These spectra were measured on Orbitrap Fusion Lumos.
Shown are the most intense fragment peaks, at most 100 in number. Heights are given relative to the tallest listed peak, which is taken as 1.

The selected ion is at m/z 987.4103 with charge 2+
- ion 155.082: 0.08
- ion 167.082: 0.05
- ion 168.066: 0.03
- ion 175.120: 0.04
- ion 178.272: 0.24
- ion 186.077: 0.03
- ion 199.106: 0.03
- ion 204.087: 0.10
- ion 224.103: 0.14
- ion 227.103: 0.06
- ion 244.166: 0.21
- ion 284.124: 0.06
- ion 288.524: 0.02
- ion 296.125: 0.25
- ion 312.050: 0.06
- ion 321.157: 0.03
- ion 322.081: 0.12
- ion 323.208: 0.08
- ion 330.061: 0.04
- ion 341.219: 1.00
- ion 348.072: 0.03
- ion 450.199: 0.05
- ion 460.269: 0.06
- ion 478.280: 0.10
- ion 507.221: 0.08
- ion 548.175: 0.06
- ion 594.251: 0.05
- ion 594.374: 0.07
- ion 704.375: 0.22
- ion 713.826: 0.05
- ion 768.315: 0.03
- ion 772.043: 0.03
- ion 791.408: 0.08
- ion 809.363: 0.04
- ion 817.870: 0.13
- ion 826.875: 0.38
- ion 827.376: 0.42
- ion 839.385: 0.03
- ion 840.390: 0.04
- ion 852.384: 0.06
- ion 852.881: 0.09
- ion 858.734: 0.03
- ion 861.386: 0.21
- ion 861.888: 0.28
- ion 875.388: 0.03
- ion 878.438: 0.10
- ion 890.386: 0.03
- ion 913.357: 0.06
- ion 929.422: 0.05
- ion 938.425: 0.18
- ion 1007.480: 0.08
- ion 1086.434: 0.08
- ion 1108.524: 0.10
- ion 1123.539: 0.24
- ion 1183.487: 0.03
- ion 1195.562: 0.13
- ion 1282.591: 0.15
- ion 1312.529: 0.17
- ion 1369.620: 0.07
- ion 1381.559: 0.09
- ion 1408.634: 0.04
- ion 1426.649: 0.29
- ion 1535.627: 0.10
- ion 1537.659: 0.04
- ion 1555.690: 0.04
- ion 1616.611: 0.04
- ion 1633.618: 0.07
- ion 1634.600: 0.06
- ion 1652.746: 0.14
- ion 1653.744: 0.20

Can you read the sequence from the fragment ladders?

The neutral mass calculated from the precursor m/z 987.4103 and charge 2+ is 1972.806 Da.

From a start of water plus a proton (19.018), the y ions read from the C-terminal end:
y2 244.166: +225.148 = maybe K + P; order not shown
y3 341.219: +97.053 = P
y4 478.280: +137.061 = H
y6 704.375: +226.095 = maybe E + P; order not shown
y7 791.408: +87.033 = S
y8 878.438: +87.030 = S
y9 1007.480: +129.042 = E
y10 1108.524: +101.044 = T
y11 1195.562: +87.038 = S
y12 1282.591: +87.029 = S
y13 1369.620: +87.029 = S
y14 1426.649: +57.029 = G
y15 1555.690: +129.041 = E
y16 1652.746: +97.056 = P
How far from the last y ion to MH+? 321.07 = an unassigned stretch

Reading from the N-terminal end, the b series starts at a proton (1.007):
b2 155.082: +154.075 = maybe G + P; order not shown
b3 322.081: +166.999 = S(+79.97)
b5 548.175: +226.094 = maybe E + P; order not shown
b 1633.618: +1085.443 = an unassigned stretch
From the last b ion to the whole peptide (MH+ - H2O): 322.18 = an unassigned stretch

What the steps support is <154.075>S[+79.9663]PEGSSSTESS<226.095>HP<225.148>; they leave the rest open.

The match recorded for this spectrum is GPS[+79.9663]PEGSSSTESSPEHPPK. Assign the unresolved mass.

154.075 = GP (calculated 154.074)
226.095 = PE (calculated 226.095)
225.148 = PK (calculated 225.148)
The peptide's calculated mass is 1972.805 Da.

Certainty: high
Fragment assignments: 244.17 is y2, 341.22 is y3, 478.28 is y4, 704.38 is y6, 791.41 is y7, 878.44 is y8, 1007.48 is y9, 1108.52 is y10, 1195.56 is y11, 1282.59 is y12, 1369.62 is y13, 1426.65 is y14, 713.83 is y14(2+), 1555.69 is y15, 1652.75 is y16, 826.88 is y16(2+), 155.08 is b2, 322.08 is b3, 548.18 is b5, 1633.62 is b16, 323.21 is y3-H2O, 460.27 is y4-H2O, 1408.63 is y14-H2O, 817.87 is y16-H2O(2+), 224.10 is b3-H3PO4, 321.16 is b4-H3PO4, 450.20 is b5-H3PO4, 507.22 is b6-H3PO4, 594.25 is b7-H3PO4, 768.32 is b9-H3PO4, 1535.63 is b16-H3PO4, 938.43 is prec-H3PO4(2+), 199.11 is internal PE-CO, 227.10 is internal PE, 284.12 is internal PEG, 827.38 is y16(2+) M+1, 1634.60 is b16 M+1, 1653.74 is y16 M+1